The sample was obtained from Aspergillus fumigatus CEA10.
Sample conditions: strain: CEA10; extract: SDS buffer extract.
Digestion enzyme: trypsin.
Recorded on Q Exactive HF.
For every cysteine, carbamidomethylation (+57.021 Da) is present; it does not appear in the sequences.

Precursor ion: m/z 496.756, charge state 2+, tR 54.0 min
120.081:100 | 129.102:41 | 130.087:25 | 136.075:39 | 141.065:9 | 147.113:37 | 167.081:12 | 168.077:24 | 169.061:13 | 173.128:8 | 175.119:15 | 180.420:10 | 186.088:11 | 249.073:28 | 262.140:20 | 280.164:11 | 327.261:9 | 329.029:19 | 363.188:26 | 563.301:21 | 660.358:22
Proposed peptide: QGFPSITDK (prob. 0.99)
Elemental formula: C44H69N11O15
Explained intensity: 68%
From protein: Uncharacterized protein (KXV57_006215, A0A229W892)
Position in protein: 575-583
Protein's organism: Aspergillus fumigatus
Order not fixed by the main ion series: Q1-G2, S5-I6
Matched peaks: y1 at 147.113; y2 at 262.140; y3 at 363.188; y5 at 563.301; y6 at 660.358; b2 at 186.088; y1-H2O at 129.102; y1-NH3 at 130.087; b2-H2O at 168.077; b2-NH3 at 169.061; F immonium at 120.081